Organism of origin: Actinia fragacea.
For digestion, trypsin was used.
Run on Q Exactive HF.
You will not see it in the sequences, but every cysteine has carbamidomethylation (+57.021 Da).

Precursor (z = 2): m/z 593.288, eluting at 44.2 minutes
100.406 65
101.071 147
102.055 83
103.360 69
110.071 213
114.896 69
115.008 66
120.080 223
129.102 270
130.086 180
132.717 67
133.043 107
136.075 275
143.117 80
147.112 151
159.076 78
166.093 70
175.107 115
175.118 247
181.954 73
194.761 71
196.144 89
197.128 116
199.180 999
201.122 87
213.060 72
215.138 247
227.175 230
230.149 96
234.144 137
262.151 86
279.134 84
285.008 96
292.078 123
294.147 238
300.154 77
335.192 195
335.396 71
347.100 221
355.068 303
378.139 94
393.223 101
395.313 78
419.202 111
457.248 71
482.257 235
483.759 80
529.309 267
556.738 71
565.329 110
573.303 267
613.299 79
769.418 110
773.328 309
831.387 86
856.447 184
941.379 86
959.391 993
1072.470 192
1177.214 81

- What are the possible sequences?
  ILGECMFTSK (very high, 99%)

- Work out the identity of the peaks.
  102.055: imm E
120.080: imm F
129.102: y1-H2O
130.086: y1-NH3
133.043: imm C(cam)
147.112: y1
199.180: a2
227.175: b2
234.144: y2
292.078: int CM
300.154: int LGE
335.192: y3
347.100: int GEC
482.257: y4
613.299: y5
773.328: y6
941.379: y8-H2O
959.391: y8
1072.470: y9

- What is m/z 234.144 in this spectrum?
  Ion y2 is the peak at m/z 234.144: the last 2 residues (SK), charge 1+.

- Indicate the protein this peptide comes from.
  Uncharacterized protein LOC116287357 (LOC116287357, A0A6P8H0D8, Actinia tenebrosa), residues 517 to 526; the same sequence is also encoded elsewhere (other genes: 2).

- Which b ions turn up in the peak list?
  b2.

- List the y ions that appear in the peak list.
  y1, y2, y3, y4, y5, y6, y8 and y9.